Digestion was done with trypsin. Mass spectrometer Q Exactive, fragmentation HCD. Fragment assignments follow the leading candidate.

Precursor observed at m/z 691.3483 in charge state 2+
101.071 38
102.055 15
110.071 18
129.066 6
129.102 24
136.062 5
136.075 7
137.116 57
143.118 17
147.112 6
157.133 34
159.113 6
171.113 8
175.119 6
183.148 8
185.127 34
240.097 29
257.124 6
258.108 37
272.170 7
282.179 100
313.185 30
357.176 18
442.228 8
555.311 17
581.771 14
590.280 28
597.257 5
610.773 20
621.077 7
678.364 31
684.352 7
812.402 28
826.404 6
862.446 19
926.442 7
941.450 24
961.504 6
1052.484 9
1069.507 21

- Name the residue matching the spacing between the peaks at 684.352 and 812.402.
  Gap: 128.050 | Match: glutamine (Q) | Residue mass: 128.059

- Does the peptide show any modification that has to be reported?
  Yes. Mods: a heavy SILAC label on R11.

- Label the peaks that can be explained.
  {"imm Q": 101.071, "b2": 185.127, "a2": 157.133, "b3": 313.185, "y9-H2O²⁺": 590.280, "y6": 812.402, "y7": 941.450, "b9": 1069.507, "y4": 555.311, "imm E": 102.055, "b9-NH3": 1052.484, "y3": 442.228, "y5": 684.352}

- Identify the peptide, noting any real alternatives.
  ALQQEQEIEQR(+10.01) (firm)

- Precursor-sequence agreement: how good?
  The error is -3.8 ppm relative to the theoretical m/z of 691.3509.

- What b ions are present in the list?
  b2, b3 and b9.

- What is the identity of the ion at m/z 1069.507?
  The peak at m/z 1069.507 comes from b9, that is, the first 9 residues (ALQQEQEIE), charge 1+.